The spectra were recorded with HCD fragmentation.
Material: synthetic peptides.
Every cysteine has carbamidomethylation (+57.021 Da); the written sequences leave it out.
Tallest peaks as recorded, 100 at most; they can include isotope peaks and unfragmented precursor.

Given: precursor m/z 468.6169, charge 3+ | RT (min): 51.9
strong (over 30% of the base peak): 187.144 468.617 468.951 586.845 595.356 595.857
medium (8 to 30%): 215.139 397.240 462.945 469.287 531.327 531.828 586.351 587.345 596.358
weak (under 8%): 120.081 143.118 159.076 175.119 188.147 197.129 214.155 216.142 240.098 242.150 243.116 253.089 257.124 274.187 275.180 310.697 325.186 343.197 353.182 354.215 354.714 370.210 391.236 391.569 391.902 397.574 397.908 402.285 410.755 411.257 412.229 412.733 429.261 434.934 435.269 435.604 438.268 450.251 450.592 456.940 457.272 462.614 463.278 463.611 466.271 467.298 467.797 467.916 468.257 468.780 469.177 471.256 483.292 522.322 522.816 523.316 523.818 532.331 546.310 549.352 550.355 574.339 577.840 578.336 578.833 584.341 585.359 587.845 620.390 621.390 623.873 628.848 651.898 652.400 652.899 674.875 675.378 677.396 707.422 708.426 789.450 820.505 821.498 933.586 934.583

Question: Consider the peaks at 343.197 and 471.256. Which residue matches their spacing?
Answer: Gap: 128.059 | Match: glutamine (Q) | Residue mass: 128.059

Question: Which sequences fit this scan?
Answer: TLQQILSAFKVR 99%

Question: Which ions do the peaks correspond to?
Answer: 120.081 -> F immonium | 159.076 -> internal SA | 175.119 -> y1 | 187.144 -> a2 | 188.147 -> a2 13C | 197.129 -> b2-H2O | 214.155 -> internal LQ-CO | 215.139 -> b2 | 216.142 -> b2 13C | 242.150 -> internal LQ | 257.124 -> internal QQ | 274.187 -> y2 | 275.180 -> y4++ | 310.697 -> y5++ | 325.186 -> b3-H2O | 343.197 -> b3 | 354.215 -> y6++ | 354.714 -> y6++ 13C | 370.210 -> internal LQQ | 397.240 -> y10+++ | 397.574 -> y10+++ 13C | 397.908 -> y10+++ 13C2 | 402.285 -> y3 | 410.755 -> y7++ | 411.257 -> y7++ 13C | 434.934 -> y11+++ | 435.269 -> y11+++ 13C | 435.604 -> y11+++ 13C2 | 462.614 -> precursor-H2O+++ | 462.945 -> precursor-NH3+++ | 463.278 -> precursor-NH3+++ 13C | 463.611 -> precursor-NH3+++ 13C2 | 468.617 -> precursor+++ | 468.951 -> precursor+++ 13C | 469.287 -> precursor+++ 13C2 | 471.256 -> b4 | 483.292 -> internal LQQI | 522.322 -> y9-H2O++ | 522.816 -> y9-NH3++ | 523.316 -> y9-NH3++ 13C | 523.818 -> y9-NH3++ 13C2 | 531.327 -> y9++ | 531.828 -> y9++ 13C | 532.331 -> y9++ 13C2 | 549.352 -> y4 | 550.355 -> y4 13C | 584.341 -> b5 | 586.351 -> y10-H2O++ | 586.845 -> y10-NH3++ | 587.345 -> y10-NH3++ 13C | 587.845 -> y10-NH3++ 13C2 | 595.356 -> y10++ | 595.857 -> y10++ 13C | 596.358 -> y10++ 13C2 | 620.390 -> y5 | 621.390 -> y5 13C | 651.898 -> y11++ | 652.400 -> y11++ 13C | 652.899 -> y11++ 13C2 | 707.422 -> y6 | 708.426 -> y6 13C | 820.505 -> y7 | 933.586 -> y8 | 934.583 -> y8 13C